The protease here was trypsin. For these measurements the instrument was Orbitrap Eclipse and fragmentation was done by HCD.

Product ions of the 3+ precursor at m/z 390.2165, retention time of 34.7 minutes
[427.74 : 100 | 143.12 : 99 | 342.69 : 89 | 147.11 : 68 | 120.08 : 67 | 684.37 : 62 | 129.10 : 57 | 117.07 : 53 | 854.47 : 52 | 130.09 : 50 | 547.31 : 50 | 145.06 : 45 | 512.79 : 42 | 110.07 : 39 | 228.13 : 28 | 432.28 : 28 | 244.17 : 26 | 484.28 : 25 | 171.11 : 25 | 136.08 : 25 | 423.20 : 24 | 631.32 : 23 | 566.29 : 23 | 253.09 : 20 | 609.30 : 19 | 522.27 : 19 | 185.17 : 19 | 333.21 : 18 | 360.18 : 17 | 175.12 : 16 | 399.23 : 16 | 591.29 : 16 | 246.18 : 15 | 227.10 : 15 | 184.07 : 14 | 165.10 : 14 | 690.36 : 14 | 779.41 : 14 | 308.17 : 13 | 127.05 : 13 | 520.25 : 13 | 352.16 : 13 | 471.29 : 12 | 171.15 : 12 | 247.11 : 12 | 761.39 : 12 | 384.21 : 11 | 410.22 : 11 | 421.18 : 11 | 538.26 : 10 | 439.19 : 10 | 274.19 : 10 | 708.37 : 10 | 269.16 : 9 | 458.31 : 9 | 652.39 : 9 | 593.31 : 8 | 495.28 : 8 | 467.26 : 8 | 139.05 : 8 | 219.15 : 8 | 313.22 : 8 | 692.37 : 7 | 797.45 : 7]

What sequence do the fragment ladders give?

Taking the precursor at m/z 390.2165 with its charge of 3+, we get a neutral mass of 1167.628 Da.

y ions in order from the C-terminus, measured from water plus a proton (19.018):
y1 147.11: +128.09 = K
y2 246.18: +99.07 = V
y3 333.21: +87.03 = S
y4 432.28: +99.07 = V
y5 547.31: +115.03 = D
y6 684.37: +137.06 = H
y7 797.45: +113.08 = L/I
y8 854.47: +57.02 = G
From: last y ion; to: whole peptide (MH+); difference: 314.16 = a gap (could be K + W, in either order)

From these steps alone: [gap 314.16]GLHDVSVK. Any L could be I.

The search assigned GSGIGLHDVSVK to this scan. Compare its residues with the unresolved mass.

314.16: GSGI, 314.159 by calculation
Total: 1167.625 Da calculated, 1167.628 Da from the precursor.

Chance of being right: 99%
Fragment assignments:
imm. H	110.07
a2	117.07
b2-H2O	127.05
y1-H2O	129.10
y1-NH3	130.09
internal-GI-CO	143.12
b2	145.06
y1	147.11
internal-GI	171.11
b3-H2O	184.07
internal-GIG	228.13
y2	246.18
internal-HD	253.09
internal-GLH	308.17
y3	333.21
y6(2+)	342.69
internal-HDV	352.16
b8-H2O(2+)	360.18
precursor-H2O(3+)	384.21
y7(2+)	399.23
internal-GLHD	423.20
y8(2+)	427.74
y4	432.28
internal-HDVS	439.19
b6-H2O	467.26
y9(2+)	484.28
y10(2+)	512.79
y5	547.31
y6	684.37
y7	797.45
y8	854.47